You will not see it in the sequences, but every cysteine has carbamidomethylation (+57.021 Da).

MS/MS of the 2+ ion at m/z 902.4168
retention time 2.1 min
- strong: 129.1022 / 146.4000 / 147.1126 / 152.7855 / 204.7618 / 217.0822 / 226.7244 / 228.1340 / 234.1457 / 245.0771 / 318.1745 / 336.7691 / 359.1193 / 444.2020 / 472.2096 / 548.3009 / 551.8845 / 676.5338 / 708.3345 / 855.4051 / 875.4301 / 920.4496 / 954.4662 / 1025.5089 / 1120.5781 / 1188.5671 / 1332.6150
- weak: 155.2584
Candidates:
  DENLGSYAVFCNSLSK, 99%
Modifications: only the fixed ones
Calculated monoisotopic mass: 1802.8145 Da
Precursor error: +2.5 ppm
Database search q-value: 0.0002
Annotated peaks: {"359.1193": "b3", "855.4051": "y7", "245.0771": "b2", "1025.5089": "y9", "1332.6150": "y12", "954.4662": "y8", "129.1022": "y1-H2O", "1188.5671": "y10", "548.3009": "y5", "147.1126": "y1", "472.2096": "b4", "708.3345": "y6", "234.1457": "y2", "217.0822": "a2", "444.2020": "a4", "228.1340": "int NL"}

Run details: Conditions of this sample: organism: Helicobacter pylori. Digestion protease: trypsin.